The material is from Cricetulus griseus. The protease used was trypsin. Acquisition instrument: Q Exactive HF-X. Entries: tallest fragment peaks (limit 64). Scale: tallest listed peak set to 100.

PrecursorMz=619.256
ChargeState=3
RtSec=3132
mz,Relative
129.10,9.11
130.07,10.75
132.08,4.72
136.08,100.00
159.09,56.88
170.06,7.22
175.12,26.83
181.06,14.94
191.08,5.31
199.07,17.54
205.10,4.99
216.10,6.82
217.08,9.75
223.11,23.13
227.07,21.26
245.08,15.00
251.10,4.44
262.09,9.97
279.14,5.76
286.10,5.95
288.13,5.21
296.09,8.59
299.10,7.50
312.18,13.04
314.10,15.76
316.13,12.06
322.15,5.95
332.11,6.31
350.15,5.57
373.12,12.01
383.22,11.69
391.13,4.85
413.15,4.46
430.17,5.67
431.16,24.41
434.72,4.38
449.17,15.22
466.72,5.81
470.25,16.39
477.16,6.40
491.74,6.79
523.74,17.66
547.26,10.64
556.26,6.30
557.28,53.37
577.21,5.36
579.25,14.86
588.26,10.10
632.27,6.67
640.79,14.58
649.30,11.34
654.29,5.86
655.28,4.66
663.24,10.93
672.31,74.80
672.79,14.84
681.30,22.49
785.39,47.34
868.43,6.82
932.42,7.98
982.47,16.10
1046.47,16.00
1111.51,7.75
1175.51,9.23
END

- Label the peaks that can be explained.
  y1 +R: 175.12
y2 +H: 312.18
y3 +A: 383.22
y4 +S: 470.25
y5 +S: 557.28
y5(2+): 279.14
y6 +N(+0.98): 672.31
y7 +L: 785.39
y8 +M(+15.99): 932.42
y8(2+): 466.72
y9 +N: 1046.47
y9(2+): 523.74
y10 +E: 1175.51
y10(2+): 588.26
y11(2+) +W: 681.30
b2 +ED: 245.08
b3 +S: 332.11
y6-H2O: 654.29
y6-NH3: 655.28
y8-CH4SO: 868.43
y8-CH4SO(2+): 434.72
y9-CH4SO: 982.47
y9-CH4SO(2+): 491.74
y10-CH4SO: 1111.51
y10-CH4SO(2+): 556.26
y10-H2O(2+): 579.25
y11-CH4SO(2+): 649.30
y11-NH3(2+): 672.79
b2-H2O: 227.07
b3-H2O: 314.10
b4-H2O: 477.16
b5-H2O: 663.24
a2: 217.08
int. SY-CO: 223.11
int. SY: 251.10
int. NM(+15.99): 262.09
int. WE-CO: 288.13
int. WE: 316.13
int. YW-CO: 322.15
int. YW: 350.15
int. ENM(+15.99)-H2O: 373.12
int. ENM(+15.99): 391.13
int. WEN: 430.17
int. WENM(+15.99): 577.21
imm(Y): 136.08
imm(W): 159.09

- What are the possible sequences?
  {"EDSYWENM(+15.99)LN(+0.98)SSAHR": 0.99}

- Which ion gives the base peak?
  That's imm(Y) at m/z 136.08, in other words the immonium ion of tyrosine.